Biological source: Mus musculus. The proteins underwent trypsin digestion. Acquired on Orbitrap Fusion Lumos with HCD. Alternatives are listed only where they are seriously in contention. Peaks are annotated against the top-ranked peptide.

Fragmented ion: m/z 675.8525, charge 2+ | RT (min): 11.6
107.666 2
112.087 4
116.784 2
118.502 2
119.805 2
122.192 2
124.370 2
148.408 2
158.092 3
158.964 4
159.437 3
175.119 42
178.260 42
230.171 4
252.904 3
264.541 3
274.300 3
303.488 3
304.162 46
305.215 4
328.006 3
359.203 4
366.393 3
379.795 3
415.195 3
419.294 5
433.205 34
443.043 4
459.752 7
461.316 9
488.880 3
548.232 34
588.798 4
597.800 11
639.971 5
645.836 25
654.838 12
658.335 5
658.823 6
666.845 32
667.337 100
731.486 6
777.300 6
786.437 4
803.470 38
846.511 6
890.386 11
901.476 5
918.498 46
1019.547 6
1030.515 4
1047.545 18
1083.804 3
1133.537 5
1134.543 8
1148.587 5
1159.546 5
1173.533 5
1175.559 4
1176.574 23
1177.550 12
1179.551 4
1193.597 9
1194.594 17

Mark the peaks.
112.087 -> R-NH3 immonium, 158.092 -> y(1)-NH3, 175.119 -> y(1), 304.162 -> y(2), 305.215 -> intact tag, 415.195 -> y(3)-H2O, 433.205 -> y(3), 459.752 -> b(6)++, 461.316 -> b(1), 548.232 -> y(4), 588.798 -> b(8)++, 666.845 -> precursor-H2O++, 667.337 -> precursor-NH3++, 777.300 -> y(7), 786.437 -> b(5)-NH3, 803.470 -> b(5), 890.386 -> y(8), 901.476 -> b(6)-NH3, 918.498 -> b(6), 1019.547 -> a(7), 1030.515 -> b(7)-NH3, 1047.545 -> b(7), 1148.587 -> a(8), 1159.546 -> b(8)-NH3, 1176.574 -> b(8)

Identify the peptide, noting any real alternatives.
(tmtpro)-RLGGDDEER
Chance of being right: 99%

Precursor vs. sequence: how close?
The computed m/z is 675.8503; the error is therefore +3.3 ppm.

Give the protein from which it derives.
Eukaryotic translation initiation factor 3 subunit A (Eif3a, P23116), residues 938 to 946.

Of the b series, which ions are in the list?
b1, b5, b6, b7 and b8.

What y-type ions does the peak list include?
y1, y2, y3, y4, y7 and y8.